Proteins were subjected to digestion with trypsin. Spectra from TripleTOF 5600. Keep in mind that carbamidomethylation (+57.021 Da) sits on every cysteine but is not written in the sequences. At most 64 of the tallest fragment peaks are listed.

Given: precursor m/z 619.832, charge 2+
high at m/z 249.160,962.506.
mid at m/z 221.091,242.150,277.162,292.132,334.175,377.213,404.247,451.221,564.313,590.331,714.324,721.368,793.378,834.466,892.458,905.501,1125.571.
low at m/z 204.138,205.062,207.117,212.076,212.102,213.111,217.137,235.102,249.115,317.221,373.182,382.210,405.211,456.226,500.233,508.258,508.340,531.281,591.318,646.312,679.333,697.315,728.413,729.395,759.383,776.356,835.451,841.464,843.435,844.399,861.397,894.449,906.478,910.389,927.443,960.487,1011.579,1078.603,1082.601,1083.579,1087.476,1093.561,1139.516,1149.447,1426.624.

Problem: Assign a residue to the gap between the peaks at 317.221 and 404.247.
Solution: The match is serine (S): gap 87.026, residue mass 87.032.

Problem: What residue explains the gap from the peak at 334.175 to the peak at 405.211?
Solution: The distance between the peaks is 71.036, which fits the residue mass of alanine (A), 71.037.

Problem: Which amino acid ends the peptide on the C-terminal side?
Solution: The residue is lysine (K).

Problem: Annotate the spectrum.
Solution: 204.138: y2 +GK; 317.221: y3 +L; 404.247: y4 +S; 590.331: y5 +W; 721.368: y6 +M; 834.466: y7 +L; 905.501: y8 +A; 962.506: y9 +G; 1125.571: y10 +Y; 334.175: b3 +IYG; 405.211: b4 +A; 249.160: a2; 221.091: internal YG; 242.150: internal GAL

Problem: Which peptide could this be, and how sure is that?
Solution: IYGALMWSLGK
Chance of being right: 0.99
Lower-ranked matches: none found